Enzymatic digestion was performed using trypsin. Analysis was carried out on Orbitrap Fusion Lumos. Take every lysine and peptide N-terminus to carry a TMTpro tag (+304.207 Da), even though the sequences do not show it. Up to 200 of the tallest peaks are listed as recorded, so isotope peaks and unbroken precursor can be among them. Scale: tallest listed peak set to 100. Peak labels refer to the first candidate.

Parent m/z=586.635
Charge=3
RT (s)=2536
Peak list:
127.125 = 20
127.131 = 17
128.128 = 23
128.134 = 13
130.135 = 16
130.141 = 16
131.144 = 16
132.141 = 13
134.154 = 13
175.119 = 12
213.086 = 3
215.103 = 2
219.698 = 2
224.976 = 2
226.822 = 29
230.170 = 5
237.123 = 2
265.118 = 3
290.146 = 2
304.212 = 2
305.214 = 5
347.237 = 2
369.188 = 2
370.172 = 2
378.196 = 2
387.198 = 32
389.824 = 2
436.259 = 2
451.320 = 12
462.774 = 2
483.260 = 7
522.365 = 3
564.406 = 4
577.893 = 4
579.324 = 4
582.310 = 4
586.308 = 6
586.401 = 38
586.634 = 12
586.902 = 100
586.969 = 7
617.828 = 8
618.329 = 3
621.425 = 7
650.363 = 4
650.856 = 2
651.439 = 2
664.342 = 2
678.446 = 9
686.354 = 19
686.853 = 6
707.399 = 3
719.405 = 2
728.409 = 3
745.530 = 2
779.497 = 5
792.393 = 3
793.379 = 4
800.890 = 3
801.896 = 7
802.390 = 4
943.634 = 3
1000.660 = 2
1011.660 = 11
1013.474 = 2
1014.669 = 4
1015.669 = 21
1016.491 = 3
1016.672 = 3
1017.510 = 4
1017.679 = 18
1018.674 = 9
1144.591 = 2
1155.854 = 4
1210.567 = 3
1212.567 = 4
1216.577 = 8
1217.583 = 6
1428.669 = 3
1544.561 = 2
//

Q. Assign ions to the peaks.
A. 175.12 (y1) | 290.15 (y2) | 387.20 (y3) | 378.20 (y6²⁺) | 483.26 (y8²⁺) | 436.26 (b1) | 664.34 (b3) | 793.38 (b4) | 686.35 (b9²⁺) | 792.39 (b11²⁺) | 369.19 (y3-H2O) | 370.17 (y3-NH3) | 586.63 (parent³⁺) | 579.32 (internal PLRPD) | 305.21 (intact tag) | 127.13 (tag reporter) | 127.13 (tag reporter) | 128.13 (tag reporter) | 128.13 (tag reporter) | 130.14 (tag reporter) | 130.14 (tag reporter) | 131.14 (tag reporter) | 132.14 (tag reporter) | 134.15 (tag reporter) | 586.97 (parent³⁺ isotope) | 686.85 (b9²⁺ isotope)

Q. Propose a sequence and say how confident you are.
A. MNNEPLRPDPDR
Est. probability: 0.99

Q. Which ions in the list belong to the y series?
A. y1, y2, y3, y6 and y8.

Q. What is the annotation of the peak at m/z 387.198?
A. What appears at m/z 387.198 is y3, namely the last 3 residues (PDR), charge 1+.